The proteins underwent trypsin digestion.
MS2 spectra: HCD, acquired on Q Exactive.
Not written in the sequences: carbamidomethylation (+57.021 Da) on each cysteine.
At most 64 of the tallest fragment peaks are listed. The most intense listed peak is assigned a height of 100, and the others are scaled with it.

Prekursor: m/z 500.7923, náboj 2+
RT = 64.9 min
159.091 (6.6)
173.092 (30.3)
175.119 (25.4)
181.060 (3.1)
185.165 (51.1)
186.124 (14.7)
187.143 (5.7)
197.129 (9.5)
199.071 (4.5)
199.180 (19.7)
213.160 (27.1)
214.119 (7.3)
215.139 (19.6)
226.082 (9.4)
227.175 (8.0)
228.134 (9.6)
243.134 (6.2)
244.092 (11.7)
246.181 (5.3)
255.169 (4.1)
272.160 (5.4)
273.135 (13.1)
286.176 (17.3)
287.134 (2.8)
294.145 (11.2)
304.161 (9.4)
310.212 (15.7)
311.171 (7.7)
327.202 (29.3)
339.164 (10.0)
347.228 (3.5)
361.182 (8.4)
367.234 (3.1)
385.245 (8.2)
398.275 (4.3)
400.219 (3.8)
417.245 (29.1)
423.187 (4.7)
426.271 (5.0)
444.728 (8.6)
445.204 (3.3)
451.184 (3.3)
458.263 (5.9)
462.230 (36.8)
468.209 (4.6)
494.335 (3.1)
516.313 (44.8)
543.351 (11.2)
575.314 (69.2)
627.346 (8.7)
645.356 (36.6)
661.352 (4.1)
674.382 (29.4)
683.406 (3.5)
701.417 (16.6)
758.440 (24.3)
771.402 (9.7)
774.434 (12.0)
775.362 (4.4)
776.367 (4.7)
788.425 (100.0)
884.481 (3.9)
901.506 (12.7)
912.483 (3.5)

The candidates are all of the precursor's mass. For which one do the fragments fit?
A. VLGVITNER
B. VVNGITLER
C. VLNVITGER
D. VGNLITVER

C, which is VLNVITGER. For the b and y ions, the match counts are 5 for A, 4 for B, 11 for C and 3 for D.

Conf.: 99%
Matched peaks: 175.119 y1; 185.165 a2; 186.124 internal-NV-CO; 187.143 internal-IT-CO; 197.129 internal-IT-H2O; 213.160 b2; 214.119 internal-NV; 215.139 internal-IT; 228.134 internal-LN; 272.160 internal-ITG; 287.134 y2-NH3; 304.161 y2; 327.202 b3; 361.182 y3; 398.275 a4; 426.271 b4; 445.204 y4-NH3; 462.230 y4; 575.314 y5; 674.382 y6; 771.402 y7-NH3; 788.425 y7; 884.481 y8-NH3; 901.506 y8